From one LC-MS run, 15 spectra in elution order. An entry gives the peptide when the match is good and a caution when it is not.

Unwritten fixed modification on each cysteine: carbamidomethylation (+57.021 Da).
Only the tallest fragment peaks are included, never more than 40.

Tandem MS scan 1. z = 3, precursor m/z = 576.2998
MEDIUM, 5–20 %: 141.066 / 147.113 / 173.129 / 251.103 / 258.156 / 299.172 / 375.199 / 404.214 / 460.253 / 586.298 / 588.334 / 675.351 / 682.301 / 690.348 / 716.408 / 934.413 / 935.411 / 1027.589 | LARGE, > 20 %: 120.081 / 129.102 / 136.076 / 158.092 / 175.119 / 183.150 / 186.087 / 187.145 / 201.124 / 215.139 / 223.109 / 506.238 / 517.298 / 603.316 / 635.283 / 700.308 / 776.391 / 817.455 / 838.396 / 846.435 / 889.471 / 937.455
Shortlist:
* HGLTM(+15.99)GSPITLNVTNR	strong
Modifications: oxidation on M5; Precursor mass error: -3.3 ppm; Backbone bonds with an ion: 5 of 15; Protein match: Chorismate synthase (aroC, Q8DUW1); Taxon: Streptococcus mutans
Peak identities:
* 158.092 = y1-17
* 175.119 = y1
* 586.298 = y5-17
* 603.316 = y5
* 682.301 = b7-18
* 700.308 = b7
* 716.408 = y6
* 817.455 = y7
* 1027.589 = y9

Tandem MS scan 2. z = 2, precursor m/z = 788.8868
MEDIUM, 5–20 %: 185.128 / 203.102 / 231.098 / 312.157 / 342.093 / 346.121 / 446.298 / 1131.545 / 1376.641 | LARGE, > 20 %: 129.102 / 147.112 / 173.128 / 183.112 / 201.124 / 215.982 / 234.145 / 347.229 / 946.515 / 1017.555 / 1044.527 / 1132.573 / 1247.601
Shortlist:
* VTEDDAGSNLEVLSK	very strong
Modifications: none; Precursor mass error: -2.4 ppm; Backbone bonds with an ion: 9 of 14; Protein match: Surfactin synthetase (bacA2, Q8DTJ7); Taxon: Streptococcus mutans
Peak identities:
* 129.102 = y1-18
* 147.112 = y1
* 173.128 = a2
* 183.112 = b2-18
* 201.124 = b2
* 203.102 = TE-28 internal
* 231.098 = TE internal
* 234.145 = y2
* 312.157 = b3-18
* 346.121 = TED internal
* 347.229 = y3
* 446.298 = y4
* 946.515 = y9
* 1017.555 = y10
* 1132.573 = y11
* 1247.601 = y12
* 1376.641 = y13

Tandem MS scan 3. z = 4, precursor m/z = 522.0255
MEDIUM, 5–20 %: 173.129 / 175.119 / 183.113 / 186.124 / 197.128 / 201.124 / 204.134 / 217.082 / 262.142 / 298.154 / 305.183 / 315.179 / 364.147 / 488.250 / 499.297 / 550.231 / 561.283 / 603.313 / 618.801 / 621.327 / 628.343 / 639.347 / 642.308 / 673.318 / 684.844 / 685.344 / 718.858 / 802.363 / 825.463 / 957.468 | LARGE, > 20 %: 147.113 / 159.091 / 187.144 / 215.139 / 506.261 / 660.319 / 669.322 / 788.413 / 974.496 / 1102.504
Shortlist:
* QIKGQTITIDGKEYTFDK	strong
Modifications: none; Precursor mass error: -2.9 ppm; Backbone bonds with an ion: 5 of 17
Peak identities:
* 147.113 = y1
* 262.142 = y2
* 639.347 = b6-17
* 673.318 = y5
* 802.363 = y6
* 1102.504 = y9

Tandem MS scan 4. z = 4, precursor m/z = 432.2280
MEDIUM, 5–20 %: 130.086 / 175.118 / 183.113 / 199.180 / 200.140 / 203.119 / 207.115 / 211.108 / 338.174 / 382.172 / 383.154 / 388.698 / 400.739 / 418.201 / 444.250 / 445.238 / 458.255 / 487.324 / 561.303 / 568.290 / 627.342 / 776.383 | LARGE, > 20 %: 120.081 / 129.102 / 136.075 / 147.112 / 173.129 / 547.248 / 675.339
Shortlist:
* KSDIFGYDLVAGERR	strong
Modifications: none; Precursor mass error: -1.0 ppm; Backbone bonds with an ion: 5 of 14; Protein match: ParB/RepB/Spo0J family partition protein (IGS65_007605, A0AAX1K1B7); Taxon: Streptococcus mutans
Peak identities:
* 120.081 = F immonium
* 136.075 = Y immonium
* 175.118 = y1
* 400.739 = y7^2
* 444.250 = b4
* 458.255 = y8^2
* 568.290 = y10^2
* 776.383 = b14^2

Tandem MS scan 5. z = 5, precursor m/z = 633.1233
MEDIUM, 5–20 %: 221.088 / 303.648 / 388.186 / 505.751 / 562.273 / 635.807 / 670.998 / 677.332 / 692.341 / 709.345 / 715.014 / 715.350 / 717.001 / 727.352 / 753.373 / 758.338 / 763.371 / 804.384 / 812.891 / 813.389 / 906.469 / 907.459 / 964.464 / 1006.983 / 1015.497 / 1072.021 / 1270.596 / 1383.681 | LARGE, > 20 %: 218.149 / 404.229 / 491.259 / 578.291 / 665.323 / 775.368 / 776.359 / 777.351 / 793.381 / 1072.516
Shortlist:
* IGISKEEHDNFIKNSSQTNLLQSSSWAK	strong
Modifications: none; Precursor mass error: +0.4 ppm; Backbone bonds with an ion: 12 of 27; Protein match: Aminoacyltransferase (IGS65_004440, A0AAX1K6G2); Taxon: Streptococcus mutans
Peak identities:
* 218.149 = y2
* 388.186 = y7-18^2
* 404.229 = y3
* 491.259 = y4
* 562.273 = b10^2
* 578.291 = y5
* 635.807 = b11^2
* 665.323 = y6
* 692.341 = b12^2
* 715.014 = b19^3
* 715.350 = b19^3 13C
* 775.368 = y7-18
* 776.359 = y7-17
* 793.381 = y7
* 906.469 = y8
* 964.464 = b17^2
* 1072.021 = b19^2
* 1072.516 = b19^2 13C
* 1270.596 = b11
* 1383.681 = b12

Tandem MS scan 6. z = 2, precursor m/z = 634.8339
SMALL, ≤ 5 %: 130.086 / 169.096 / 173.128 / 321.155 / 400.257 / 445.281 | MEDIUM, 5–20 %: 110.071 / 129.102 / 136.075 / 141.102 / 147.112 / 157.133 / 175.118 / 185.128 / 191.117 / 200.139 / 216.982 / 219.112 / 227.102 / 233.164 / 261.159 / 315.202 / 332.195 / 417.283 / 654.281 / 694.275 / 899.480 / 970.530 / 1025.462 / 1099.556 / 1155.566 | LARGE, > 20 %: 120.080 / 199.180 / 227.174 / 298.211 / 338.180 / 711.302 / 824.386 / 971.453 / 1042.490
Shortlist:
* LLAFIGNSDYR	very strong
Modifications: none; Precursor mass error: -2.2 ppm; Backbone bonds with an ion: 8 of 10
Peak identities:
* 120.080 = F immonium
* 136.075 = Y immonium
* 157.133 = LA-28 internal
* 175.118 = y1
* 185.128 = LA internal
* 191.117 = AF-28 internal
* 199.180 = a2
* 219.112 = AF internal
* 227.174 = b2
* 233.164 = FI-28 internal
* 261.159 = FI internal
* 298.211 = b3
* 321.155 = y2-17
* 332.195 = LAF internal
* 338.180 = y2
* 417.283 = a4
* 445.281 = b4
* 654.281 = y5
* 694.275 = y6-17
* 711.302 = y6
* 824.386 = y7
* 971.453 = y8
* 1025.462 = y9-17
* 1042.490 = y9
* 1155.566 = y10

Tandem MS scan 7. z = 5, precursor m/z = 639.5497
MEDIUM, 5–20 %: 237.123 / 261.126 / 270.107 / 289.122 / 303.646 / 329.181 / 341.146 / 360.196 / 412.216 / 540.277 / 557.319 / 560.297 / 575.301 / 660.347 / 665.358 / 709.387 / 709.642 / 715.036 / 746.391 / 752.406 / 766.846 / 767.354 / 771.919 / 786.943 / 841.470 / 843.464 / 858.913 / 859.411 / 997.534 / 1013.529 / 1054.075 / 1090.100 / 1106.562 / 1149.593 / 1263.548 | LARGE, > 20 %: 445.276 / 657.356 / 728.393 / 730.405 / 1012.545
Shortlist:
* VIM(+15.99)PLENPKREDGPLIILHGNLAPDGAVAK	strong
Modifications: oxidation on M3; Precursor mass error: -6.5 ppm; Backbone bonds with an ion: 8 of 29; Protein match: Dihydroxy-acid dehydratase (ilvD, Q8DRT7); Taxon: Streptococcus mutans
Peak identities:
* 261.126 = IM(+15.99) internal
* 270.107 = DGP internal
* 329.181 = y7^2
* 341.146 = ENP internal
* 360.196 = b3
* 445.276 = y5
* 560.297 = y6
* 575.301 = y12^2
* 657.356 = y7
* 728.393 = y8
* 841.470 = y9
* 1012.545 = y11
* 1149.593 = y12

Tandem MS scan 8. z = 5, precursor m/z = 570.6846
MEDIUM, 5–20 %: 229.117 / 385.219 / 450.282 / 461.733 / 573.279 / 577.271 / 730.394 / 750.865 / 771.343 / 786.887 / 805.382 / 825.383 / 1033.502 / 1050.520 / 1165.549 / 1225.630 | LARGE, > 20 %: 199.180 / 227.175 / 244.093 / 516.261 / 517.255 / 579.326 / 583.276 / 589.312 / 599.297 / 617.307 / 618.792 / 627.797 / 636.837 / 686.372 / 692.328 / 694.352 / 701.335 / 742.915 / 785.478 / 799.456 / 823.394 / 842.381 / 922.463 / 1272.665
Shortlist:
* VREMTLNDGHTFVALDQVEDEFKR	very strong
Modifications: none; Precursor mass error: +1.8 ppm; Backbone bonds with an ion: 15 of 23; Protein match: Threonine--tRNA ligase (thrS, Q8DT12); Taxon: Streptococcus mutans
Peak identities:
* 229.117 = LD internal
* 244.093 = DQ internal
* 385.219 = b3
* 450.282 = y3
* 461.733 = y7^2
* 516.261 = b4
* 517.255 = y8-17^2
* 577.271 = b10^2
* 579.326 = y4
* 583.276 = y9^2
* 589.312 = a5
* 599.297 = b5-18
* 617.307 = b5
* 618.792 = b11-18^2
* 627.797 = b11^2
* 692.328 = b12-18^2
* 694.352 = y5
* 701.335 = b12^2
* 730.394 = b6
* 750.865 = b13^2
* 805.382 = y6-18
* 823.394 = y6
* 922.463 = y7
* 1033.502 = y8-17
* 1050.520 = y8
* 1165.549 = y9

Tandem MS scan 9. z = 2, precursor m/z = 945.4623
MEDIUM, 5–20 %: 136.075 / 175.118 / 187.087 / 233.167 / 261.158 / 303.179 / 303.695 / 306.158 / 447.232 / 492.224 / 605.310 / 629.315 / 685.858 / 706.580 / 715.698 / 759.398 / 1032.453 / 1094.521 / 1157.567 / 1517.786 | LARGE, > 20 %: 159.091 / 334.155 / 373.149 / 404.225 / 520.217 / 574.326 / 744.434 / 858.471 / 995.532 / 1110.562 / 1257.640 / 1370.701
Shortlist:
* GEWFLFDHNGIAVTGAR	strong
Modifications: none; Precursor mass error: -6.3 ppm; Backbone bonds with an ion: 11 of 16
Peak identities:
* 159.091 = W immonium
* 175.118 = y1
* 261.158 = FL internal
* 303.179 = y3
* 306.158 = WF-28 internal
* 334.155 = WF internal
* 373.149 = b3
* 404.225 = y4
* 492.224 = a4
* 520.217 = b4
* 574.326 = y6
* 629.315 = y12^2
* 685.858 = y13^2
* 744.434 = y8
* 759.398 = y14^2
* 858.471 = y9
* 995.532 = y10
* 1032.453 = b8
* 1110.562 = y11
* 1257.640 = y12
* 1370.701 = y13
* 1517.786 = y14

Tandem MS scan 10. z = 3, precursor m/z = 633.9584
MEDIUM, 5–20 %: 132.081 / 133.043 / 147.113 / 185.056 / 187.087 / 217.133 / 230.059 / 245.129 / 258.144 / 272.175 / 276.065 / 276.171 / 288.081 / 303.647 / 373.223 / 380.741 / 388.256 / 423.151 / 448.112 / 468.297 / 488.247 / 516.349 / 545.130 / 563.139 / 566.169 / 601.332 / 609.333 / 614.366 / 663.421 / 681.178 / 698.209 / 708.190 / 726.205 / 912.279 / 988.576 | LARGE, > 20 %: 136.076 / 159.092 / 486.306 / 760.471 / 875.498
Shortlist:
* CDGDDYWIDPFKLQK	very strong
Modifications: only the fixed ones; Precursor mass error: +1.3 ppm; Backbone bonds with an ion: 11 of 14
Peak identities:
* 133.043 = a1
* 136.076 = Y immonium
* 147.113 = y1
* 159.092 = W immonium
* 217.133 = PF-28 internal
* 245.129 = PF internal
* 258.144 = y2-17
* 276.065 = b2
* 276.171 = FK internal
* 288.081 = DGD internal
* 373.223 = PFK internal
* 380.741 = y6^2
* 388.256 = y3
* 448.112 = b4
* 486.306 = PFKL internal
* 488.247 = DPFK internal
* 516.349 = y4
* 545.130 = b5-18
* 563.139 = b5
* 614.366 = PFKLQ internal
* 663.421 = y5
* 698.209 = a6
* 708.190 = b6-18
* 726.205 = b6
* 760.471 = y6
* 875.498 = y7
* 912.279 = b7
* 988.576 = y8

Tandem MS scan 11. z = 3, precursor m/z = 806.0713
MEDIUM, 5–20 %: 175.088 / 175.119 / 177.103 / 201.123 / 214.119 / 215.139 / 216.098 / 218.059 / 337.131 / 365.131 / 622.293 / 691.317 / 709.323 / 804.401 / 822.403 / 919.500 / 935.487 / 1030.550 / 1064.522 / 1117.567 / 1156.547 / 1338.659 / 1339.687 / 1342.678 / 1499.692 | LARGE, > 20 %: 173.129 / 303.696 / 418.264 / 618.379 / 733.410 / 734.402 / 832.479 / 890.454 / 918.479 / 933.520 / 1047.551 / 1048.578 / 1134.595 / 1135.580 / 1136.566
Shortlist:
* VKANMGFGICGFSNTVDSLSAIK	strong
Modifications: only the fixed ones; Precursor mass error: -0.2 ppm; Backbone bonds with an ion: 7 of 22; Protein match: Formate acetyltransferase (pfl, Q59934); Taxon: Streptococcus mutans
Peak identities:
* 201.123 = y4-17^2
* 216.098 = NT internal
* 218.059 = CG internal
* 418.264 = y4
* 618.379 = y6
* 733.410 = y7
* 832.479 = y8
* 918.479 = b9
* 933.520 = y9
* 1117.567 = y11-17
* 1134.595 = y11

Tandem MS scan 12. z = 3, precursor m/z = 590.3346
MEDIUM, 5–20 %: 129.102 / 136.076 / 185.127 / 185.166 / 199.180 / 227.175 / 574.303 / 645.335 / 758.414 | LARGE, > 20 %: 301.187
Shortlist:
* LLLVETGGEVLAAAMPGK	strong
Modifications: none; Precursor mass error: +0.9 ppm; Backbone bonds with an ion: 5 of 17; Protein match: CDP-diacylglycerol--glycerol-3-phosphate 3-phosphatidyltransferase (pgsA, A0AAX1K1W0); Taxon: Streptococcus mutans
Peak identities:
* 129.102 = y1-18
* 185.127 = LA internal
* 199.180 = a2
* 227.175 = b2
* 301.187 = y3
* 574.303 = y6
* 645.335 = y7
* 758.414 = y8

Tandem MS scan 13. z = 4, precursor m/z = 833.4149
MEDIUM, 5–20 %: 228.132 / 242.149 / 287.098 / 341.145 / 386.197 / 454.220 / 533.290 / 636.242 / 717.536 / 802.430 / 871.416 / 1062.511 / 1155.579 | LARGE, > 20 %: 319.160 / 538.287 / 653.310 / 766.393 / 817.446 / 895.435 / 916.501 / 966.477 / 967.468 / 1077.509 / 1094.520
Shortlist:
* ISSAEFWIEHLKPENIDNLQAEIDYVEK	strong
Modifications: none; Precursor mass error: -4.5 ppm; Backbone bonds with an ion: 7 of 27; Protein match: DNA primase (dnaG, A0AAX1K651); Taxon: Streptococcus mutans
Peak identities:
* 228.132 = NI internal
* 242.149 = LQ internal
* 341.145 = PEN internal
* 538.287 = y4
* 653.310 = y5
* 766.393 = y6
* 895.435 = y7
* 966.477 = y8
* 1062.511 = b18^2
* 1077.509 = y9-17
* 1094.520 = y9

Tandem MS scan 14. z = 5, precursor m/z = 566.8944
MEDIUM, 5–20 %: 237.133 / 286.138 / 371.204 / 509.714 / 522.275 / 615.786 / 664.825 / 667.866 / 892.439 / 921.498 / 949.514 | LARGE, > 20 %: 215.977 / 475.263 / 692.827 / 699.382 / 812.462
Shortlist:
* QQLMSTSADKTIETIFSHPQAIAQGK	weak
Peak identities:
* 475.263 = y9^2
* 699.382 = y13^2
* 812.462 = y8
* 949.514 = y9

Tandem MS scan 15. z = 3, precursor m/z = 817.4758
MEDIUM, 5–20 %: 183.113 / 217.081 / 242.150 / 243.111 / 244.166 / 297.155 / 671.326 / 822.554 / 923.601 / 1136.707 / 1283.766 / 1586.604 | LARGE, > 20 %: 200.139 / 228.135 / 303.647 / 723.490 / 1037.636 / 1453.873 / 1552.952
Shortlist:
* NLSELQNVVGLFVNTVPIRIPK	strong
Modifications: none; Precursor mass error: -0.0 ppm; Backbone bonds with an ion: 10 of 21; Protein match: Gramicidin S synthetase (SMU_1341c, Q8DTJ6); Taxon: Streptococcus mutans
Peak identities:
* 200.139 = a2
* 217.081 = SE internal
* 228.135 = b2
* 242.150 = LQ internal
* 244.166 = y2
* 297.155 = b3-18
* 723.490 = y6
* 822.554 = y7
* 923.601 = y8
* 1037.636 = y9
* 1136.707 = y10
* 1283.766 = y11
* 1453.873 = y13
* 1552.952 = y14

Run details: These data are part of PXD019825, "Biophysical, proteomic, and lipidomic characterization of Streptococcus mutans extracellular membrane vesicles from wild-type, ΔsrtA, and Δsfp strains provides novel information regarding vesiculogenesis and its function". The analysed material came from Streptococcus mutans serotype C. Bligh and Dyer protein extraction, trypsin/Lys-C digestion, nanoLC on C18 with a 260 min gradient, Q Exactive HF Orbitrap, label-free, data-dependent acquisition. Experimental condition: material: cytoplasmic membrane; medium: Terleckyj defined medium; genotype: srtA deletion. Digested with trypsin. Instrument | Q Exactive HF.